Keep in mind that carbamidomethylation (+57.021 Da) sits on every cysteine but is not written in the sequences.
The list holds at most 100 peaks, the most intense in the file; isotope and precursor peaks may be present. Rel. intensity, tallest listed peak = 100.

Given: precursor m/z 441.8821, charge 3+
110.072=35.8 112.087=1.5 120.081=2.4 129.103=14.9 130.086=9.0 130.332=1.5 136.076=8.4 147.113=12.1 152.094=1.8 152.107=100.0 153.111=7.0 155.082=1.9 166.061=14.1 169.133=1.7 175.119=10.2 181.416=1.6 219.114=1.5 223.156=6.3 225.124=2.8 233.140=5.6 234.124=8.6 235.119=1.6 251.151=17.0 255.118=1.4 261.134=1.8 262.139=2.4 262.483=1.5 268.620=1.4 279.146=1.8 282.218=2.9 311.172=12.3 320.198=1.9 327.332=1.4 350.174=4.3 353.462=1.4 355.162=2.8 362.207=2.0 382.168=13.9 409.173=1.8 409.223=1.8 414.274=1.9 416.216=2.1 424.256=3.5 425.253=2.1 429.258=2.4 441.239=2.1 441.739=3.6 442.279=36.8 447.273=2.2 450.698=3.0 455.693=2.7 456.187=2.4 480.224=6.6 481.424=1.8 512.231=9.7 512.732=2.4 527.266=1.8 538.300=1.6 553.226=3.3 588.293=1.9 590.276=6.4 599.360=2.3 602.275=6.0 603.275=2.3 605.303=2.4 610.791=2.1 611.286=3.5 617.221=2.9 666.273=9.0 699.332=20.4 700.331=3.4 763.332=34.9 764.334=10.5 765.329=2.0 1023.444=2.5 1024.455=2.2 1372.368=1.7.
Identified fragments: 147.113 = y_1 | 262.139 = y_2 | 409.173 = y_3 | 666.273 = y_6 | 763.332 = y_7 | 382.168 = y_7(2+) | 450.698 = y_8(2+) | 605.303 = y_10(2+) | 311.172 = b_2 | 424.256 = b_3 | 129.103 = y_1-H2O | 130.086 = y_1-NH3 | 416.216 = y_4-CH4SO | 602.275 = y_6-CH4SO | 699.332 = y_7-CH4SO | 355.162 = PGEA internal | 447.273 = K(+68.03)IH internal | 617.221 = PGEAM(+15.99)D internal | 110.072 = Imm-H | 603.275 = y_6-CH4SO 13C | 700.331 = y_7-CH4SO 13C | 764.334 = y_7 13C
What it could be:
#1 NK(+68.03)IHPGEAM(+15.99)DK | firm
PTMs: crotonylation on K2 and oxidation on M9
Chemical formula: C56H90N16O19S
Theoretical neutral mass: 1322.6289 Da
Mass error: -3.3 ppm
Matched intensity: 39%
Backbone bonds with an ion: 8 of 10
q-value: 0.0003
Taxon: Escherichia coli
Precursor neutral mass: 1322.624 Da

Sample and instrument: Sample origin: Escherichia coli. Sample details: material: whole-cell protein; genotype: wild type; extract: crotonyl-lysine peptide enrichment. Protease: trypsin. MS/MS on Q Exactive, fragmentation by HCD.